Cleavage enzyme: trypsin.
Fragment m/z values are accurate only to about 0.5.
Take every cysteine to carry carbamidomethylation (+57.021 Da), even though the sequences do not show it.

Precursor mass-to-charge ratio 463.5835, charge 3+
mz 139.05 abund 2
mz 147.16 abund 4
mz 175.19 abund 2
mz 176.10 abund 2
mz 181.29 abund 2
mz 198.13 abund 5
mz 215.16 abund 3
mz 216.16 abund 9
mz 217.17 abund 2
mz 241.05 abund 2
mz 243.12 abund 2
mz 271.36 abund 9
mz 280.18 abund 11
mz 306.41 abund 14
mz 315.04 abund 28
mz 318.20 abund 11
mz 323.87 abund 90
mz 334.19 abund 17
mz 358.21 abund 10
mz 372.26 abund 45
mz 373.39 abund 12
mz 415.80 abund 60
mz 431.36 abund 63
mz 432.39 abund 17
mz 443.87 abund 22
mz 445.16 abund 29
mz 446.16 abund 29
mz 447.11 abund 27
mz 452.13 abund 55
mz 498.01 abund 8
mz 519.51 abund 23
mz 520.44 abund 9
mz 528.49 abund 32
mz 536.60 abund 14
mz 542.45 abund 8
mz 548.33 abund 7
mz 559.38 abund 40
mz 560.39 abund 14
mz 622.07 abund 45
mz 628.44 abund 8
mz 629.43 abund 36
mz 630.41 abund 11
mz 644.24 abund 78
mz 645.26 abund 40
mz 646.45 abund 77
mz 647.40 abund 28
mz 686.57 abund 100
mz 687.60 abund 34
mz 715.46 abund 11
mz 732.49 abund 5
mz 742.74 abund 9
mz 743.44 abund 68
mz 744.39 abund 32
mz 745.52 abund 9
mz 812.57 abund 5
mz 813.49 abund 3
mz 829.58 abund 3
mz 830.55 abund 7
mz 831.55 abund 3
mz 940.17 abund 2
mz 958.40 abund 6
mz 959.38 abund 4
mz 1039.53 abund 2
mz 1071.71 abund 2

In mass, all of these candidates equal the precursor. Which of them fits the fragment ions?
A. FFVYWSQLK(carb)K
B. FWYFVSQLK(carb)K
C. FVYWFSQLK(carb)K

The peptide is FWYFVSQLK(carb)K (B). The number of matched b and y ions is 14 for A, 19 for B and 13 for C.

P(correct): 90%
Labelled peaks:
- 323.87: y(5)++
- 644.24: b(4)
- 646.45: y(5)
- 743.44: b(5)
- 431.36: y(3)
- 415.80: b(6)++
- 372.26: b(5)++
- 622.07: b(9)++
- 559.38: y(4)
- 645.26: b(4) iso1
- 744.39: b(5) iso1
- 528.49: y(8)++
- 647.40: y(5) iso1
- 519.51: y(8)-H2O++
- 334.19: b(2)
- 432.39: y(3) iso1
- 536.60: b(8)++
- 560.39: y(4) iso1
- 318.20: y(2)
- 280.18: y(4)++
- 216.16: y(3)++ or y(5)+++
- 542.45: y(4)-NH3
- 628.44: y(5)-H2O
- 830.55: b(6)
- 958.40: b(7)
- 147.16: y(1)
- 959.38: b(7) iso1
- 831.55: b(6) iso1
- 1071.71: b(8)